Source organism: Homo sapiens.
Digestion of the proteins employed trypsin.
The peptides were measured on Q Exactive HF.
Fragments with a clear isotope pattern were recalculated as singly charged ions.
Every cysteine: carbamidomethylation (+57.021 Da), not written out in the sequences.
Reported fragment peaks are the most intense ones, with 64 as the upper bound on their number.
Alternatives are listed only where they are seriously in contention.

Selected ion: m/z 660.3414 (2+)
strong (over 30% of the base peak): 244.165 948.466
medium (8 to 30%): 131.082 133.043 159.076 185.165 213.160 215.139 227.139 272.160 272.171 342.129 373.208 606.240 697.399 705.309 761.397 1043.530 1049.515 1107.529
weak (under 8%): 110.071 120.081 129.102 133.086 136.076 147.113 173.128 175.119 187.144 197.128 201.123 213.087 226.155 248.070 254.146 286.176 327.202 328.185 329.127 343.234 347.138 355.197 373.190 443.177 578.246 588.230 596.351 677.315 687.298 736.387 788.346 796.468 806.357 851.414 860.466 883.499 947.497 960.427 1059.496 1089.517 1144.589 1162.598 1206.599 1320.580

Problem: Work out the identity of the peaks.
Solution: immonium C(cam) at 133.043; y1 at 175.119; a2 at 185.165; b2 at 213.160; y2 at 272.171; b3 at 373.190; y6-CH4SO at 596.351; y7-CH4SO at 697.399; y7 at 761.397; y8-CH4SO at 796.468; y8 at 860.466; y9-CH4SO at 883.499; y9 at 947.497; y10-CH4SO at 1043.530; y10-H2O at 1089.517; y10 at 1107.529; y11 at 1206.599

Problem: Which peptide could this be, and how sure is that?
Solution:
- LVCSVTGM(ox)ALPR (confident)

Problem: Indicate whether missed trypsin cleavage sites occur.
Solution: No, none.

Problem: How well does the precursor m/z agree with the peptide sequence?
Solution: m/z (calc) = 660.3441; error = -4.2 ppm.

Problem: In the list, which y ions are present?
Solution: y1, y2, y7, y8, y9, y10 and y11.